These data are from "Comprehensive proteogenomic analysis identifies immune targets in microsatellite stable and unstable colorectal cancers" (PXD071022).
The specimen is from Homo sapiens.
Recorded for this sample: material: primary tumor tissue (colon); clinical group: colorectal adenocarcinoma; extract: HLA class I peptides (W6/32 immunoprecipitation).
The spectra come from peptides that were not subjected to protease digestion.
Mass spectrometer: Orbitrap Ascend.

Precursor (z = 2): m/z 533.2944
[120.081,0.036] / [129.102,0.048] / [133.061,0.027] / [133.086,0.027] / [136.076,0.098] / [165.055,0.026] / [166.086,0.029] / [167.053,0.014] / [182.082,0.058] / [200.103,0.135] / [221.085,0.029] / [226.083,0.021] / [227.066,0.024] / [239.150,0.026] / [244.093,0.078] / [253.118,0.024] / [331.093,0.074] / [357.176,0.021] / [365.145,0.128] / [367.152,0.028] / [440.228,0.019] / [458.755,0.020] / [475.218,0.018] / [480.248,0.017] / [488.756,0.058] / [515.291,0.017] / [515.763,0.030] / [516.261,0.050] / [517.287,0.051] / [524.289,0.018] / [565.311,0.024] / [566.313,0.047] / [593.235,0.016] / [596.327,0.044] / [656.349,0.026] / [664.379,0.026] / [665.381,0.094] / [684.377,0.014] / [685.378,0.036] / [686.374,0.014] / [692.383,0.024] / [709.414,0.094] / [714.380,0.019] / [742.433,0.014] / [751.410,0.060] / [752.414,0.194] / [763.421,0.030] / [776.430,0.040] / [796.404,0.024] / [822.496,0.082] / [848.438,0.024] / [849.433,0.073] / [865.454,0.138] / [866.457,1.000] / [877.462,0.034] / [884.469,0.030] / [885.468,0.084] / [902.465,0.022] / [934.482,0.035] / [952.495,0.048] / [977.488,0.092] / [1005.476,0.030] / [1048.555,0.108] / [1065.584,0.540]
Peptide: DQLLRHNGL (90%)
Modifications: none | Formula: C45H76N16O14 | Calculated monoisotopic mass: 1064.5727 Da | Cleavages seen: 7 of 8 | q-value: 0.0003
Marked peaks: 226.08 [b2-H2O], 227.07 [b2-NH3], 244.09 [b2], 357.18 [b3], 440.23 [y4], 524.29 [prec-H2O^2], 596.33 [y5], 692.38 [y6-NH3], 709.41 [y6], 763.42 [b6], 822.50 [y7], 877.46 [b7], 934.48 [b8], 1065.58 [prec]
Further peaks fit a co-eluting peptide: AQNSVRLNY (2+), giving 182.08 [y1], 200.10 [b2], 565.31 [y4], 656.35 [b6], 664.38 [y5], 751.41 [y6], 865.45 [y7]